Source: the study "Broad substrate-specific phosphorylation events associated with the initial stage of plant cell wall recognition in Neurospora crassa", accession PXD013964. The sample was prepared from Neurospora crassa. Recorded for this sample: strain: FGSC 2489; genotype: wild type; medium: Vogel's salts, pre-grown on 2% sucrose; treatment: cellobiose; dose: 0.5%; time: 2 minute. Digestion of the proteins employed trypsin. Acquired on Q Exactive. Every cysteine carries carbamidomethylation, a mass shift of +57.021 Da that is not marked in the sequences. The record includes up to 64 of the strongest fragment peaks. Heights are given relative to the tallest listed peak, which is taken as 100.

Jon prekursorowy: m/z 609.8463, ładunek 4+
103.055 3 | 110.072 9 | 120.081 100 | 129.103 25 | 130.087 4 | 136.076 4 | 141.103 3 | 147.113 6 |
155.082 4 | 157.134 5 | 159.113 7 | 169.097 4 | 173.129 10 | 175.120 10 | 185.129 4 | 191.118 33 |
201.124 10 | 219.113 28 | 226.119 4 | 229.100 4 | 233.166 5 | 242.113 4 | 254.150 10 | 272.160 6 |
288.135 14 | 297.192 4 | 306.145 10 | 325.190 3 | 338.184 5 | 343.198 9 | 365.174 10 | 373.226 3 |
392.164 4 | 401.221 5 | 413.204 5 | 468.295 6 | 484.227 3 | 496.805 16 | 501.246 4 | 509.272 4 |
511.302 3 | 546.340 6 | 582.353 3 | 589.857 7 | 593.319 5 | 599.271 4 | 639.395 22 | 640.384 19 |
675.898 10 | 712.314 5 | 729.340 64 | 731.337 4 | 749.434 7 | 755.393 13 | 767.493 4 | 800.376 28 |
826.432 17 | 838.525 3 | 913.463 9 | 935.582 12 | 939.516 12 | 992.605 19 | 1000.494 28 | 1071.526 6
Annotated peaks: {"F immonium": 120.081, "y1-H2O": 129.103, "y1-NH3": 130.087, "int. PA-CO": 141.103, "y1": 147.113, "int. GP": 155.082, "int. AL-CO": 157.134, "int. PA": 169.097, "int. AL": 185.129, "int. FA-CO": 191.118, "y2-NH3": 201.124, "int. FA": 219.113, "int. GPA": 226.119, "int. VGP": 254.150, "y3-NH3": 272.160, "int. PAK": 297.192, "b3-H2O": 325.190, "b3": 343.198, "int. DPSL": 413.204, "y9²⁺": 468.295, "y10²⁺": 496.805, "b5-H2O": 509.272, "y11²⁺": 546.340, "y12²⁺": 589.857, "y6": 639.395, "y13²⁺": 640.384, "y14²⁺": 675.898, "y15²⁺": 749.434, "b7": 755.393, "y7": 767.493, "b8": 826.432, "y8": 838.525, "y9": 935.582, "b9": 939.516, "y10": 992.605}
Plausible peptides: {"KVDPSLDALFATSVGPAKPRPAAK": "firm, 99%"}
Calculated mass: 2435.3536 Da
Precursor mass error: +1.0 ppm
Explained intensity: 62%
Bond coverage: 14 of 23
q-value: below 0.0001
Precursor neutral mass: 2435.356 Da